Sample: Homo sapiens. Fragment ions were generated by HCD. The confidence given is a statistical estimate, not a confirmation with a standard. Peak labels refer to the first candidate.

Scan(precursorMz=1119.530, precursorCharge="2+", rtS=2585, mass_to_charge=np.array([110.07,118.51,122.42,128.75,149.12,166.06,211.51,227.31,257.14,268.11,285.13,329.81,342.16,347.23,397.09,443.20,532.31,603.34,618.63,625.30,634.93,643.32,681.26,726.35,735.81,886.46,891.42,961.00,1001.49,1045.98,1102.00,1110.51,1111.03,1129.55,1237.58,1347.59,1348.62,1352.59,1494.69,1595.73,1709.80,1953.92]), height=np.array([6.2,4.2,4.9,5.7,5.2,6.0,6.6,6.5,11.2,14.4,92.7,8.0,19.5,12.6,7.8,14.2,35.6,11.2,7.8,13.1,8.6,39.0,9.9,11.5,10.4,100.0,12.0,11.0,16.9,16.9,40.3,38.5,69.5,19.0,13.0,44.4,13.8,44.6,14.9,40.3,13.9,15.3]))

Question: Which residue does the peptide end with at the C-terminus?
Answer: Residue: lysine (K).

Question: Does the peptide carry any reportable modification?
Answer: No reportable modification.

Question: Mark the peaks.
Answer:
- y3, 347.23
- y5, 532.31
- y6, 603.34
- y9, 886.46
- y10, 1001.49
- y11, 1129.55
- y13, 1347.59
- y14, 1494.69
- y15, 1595.73
- y19, 1953.92
- y20 2+, 1045.98
- b2, 285.13
- b3, 342.16
- b4, 443.20
- b6, 643.32
- b8, 891.42
- b11, 1237.58
- b12, 1352.59
- b6-H2O, 625.30
- b7-H2O, 726.35
- a2, 257.14
- prec-H2O 2+, 1110.51
- prec-NH3 2+, 1111.03
- imm(H), 110.07

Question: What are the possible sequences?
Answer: FHGTSLTFSMQDGPEAGQTVK (confidence 99%)

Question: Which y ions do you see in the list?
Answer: y3, y5, y6, y9, y10, y11, y13, y14, y15, y19 and y20.